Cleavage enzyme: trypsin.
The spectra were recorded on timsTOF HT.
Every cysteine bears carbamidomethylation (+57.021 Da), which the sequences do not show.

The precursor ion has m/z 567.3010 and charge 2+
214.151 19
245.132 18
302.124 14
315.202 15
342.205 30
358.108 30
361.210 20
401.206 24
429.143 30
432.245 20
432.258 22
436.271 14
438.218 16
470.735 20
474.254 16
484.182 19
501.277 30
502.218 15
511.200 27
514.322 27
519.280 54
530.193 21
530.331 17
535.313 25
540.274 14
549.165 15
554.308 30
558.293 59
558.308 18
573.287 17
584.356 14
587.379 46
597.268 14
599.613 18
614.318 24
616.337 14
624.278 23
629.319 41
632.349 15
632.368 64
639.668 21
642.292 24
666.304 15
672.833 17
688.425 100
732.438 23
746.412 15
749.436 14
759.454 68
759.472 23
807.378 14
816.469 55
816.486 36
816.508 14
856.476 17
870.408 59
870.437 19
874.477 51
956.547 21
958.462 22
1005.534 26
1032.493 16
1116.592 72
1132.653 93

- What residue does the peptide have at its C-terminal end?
  The residue is lysine (K).

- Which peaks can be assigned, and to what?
  internal-LID at 342.205 | b3-NH3 at 358.108 | y3 at 361.210 | internal-DATL at 401.206 | b4-NH3 at 429.143 | b5-NH3 at 530.193 | precursor-H2O 2+ at 558.293 | y5 at 587.379 | b6-H2O at 642.292 | y6 at 688.425 | y7 at 759.454 | y8-H2O at 856.476 | b8-H2O at 870.408 | y8 at 874.477 | y9 at 1005.534

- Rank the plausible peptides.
  QMDATLIDVK
Certainty: 99%

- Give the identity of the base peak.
  Peak m/z 688.425 -> y6: the last 6 residues (TLIDVK), charge 1+.

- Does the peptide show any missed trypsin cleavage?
  None.